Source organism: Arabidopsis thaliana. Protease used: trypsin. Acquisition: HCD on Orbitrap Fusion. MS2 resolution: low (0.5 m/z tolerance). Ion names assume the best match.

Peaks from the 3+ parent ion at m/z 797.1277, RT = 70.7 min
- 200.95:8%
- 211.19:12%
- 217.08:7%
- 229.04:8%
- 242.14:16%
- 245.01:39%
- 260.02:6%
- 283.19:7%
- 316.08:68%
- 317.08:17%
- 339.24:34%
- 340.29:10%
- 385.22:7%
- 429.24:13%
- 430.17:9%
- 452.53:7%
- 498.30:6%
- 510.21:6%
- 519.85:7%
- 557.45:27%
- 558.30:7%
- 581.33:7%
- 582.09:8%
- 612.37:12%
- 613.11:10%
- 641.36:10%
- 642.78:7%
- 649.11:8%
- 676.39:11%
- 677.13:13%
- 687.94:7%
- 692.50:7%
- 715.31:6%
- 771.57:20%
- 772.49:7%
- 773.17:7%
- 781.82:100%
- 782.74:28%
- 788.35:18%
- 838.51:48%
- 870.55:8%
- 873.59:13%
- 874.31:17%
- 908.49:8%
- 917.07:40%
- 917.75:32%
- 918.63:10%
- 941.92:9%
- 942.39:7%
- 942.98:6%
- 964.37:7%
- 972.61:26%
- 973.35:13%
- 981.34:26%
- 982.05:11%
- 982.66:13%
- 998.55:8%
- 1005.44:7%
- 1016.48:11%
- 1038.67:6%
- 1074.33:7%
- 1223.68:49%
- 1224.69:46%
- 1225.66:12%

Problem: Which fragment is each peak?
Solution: 557.45 -> y5; 771.57 -> y7; 870.55 -> y8; 998.55 -> y9; 1223.68 -> y12; 612.37 -> y12(2+); 676.39 -> y13(2+); 781.82 -> y15(2+); 838.51 -> y16(2+); 873.59 -> y17(2+); 981.34 -> y19(2+); 245.01 -> b2; 316.08 -> b3; 429.24 -> b4; 715.31 -> b7; 1038.67 -> b10; 242.14 -> y2-H2O; 217.08 -> a2; 917.07 -> y18(2+) or b18(2+); 558.30 -> y5 iso1; 772.49 -> y7 iso1; 1224.69 -> y12 iso1

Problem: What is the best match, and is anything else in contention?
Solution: DEALQSALPLKPGAQVTLPVTLK
Confidence: almost certain
Also possible: none found